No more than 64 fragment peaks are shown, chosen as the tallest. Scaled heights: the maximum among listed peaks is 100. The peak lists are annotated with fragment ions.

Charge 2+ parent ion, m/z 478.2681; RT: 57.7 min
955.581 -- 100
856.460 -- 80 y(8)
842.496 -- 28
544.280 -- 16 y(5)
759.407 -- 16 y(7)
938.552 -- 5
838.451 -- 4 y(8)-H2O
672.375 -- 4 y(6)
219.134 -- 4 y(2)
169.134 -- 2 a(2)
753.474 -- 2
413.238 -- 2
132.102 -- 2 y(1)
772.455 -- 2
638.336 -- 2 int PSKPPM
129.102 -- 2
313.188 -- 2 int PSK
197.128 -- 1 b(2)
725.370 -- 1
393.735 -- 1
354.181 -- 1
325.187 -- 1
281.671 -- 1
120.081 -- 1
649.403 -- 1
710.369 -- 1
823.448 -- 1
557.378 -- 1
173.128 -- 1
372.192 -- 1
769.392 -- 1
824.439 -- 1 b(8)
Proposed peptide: VPSKPPMSL
Conf.: 99%
Modifications: none
Bonds covered: 6 of 8
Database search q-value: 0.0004
Taxon: Homo sapiens
Order not shown by the fragments: P5-M7

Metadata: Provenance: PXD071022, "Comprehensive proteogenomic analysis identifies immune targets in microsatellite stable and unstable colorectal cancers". Species of origin: Homo sapiens. Experimental condition: material: primary tumor tissue (colon); clinical group: colorectal adenocarcinoma; extract: HLA class I peptides (W6/32 immunoprecipitation). The workflow contained no protease digestion step. The instrument in this experiment was Orbitrap Ascend.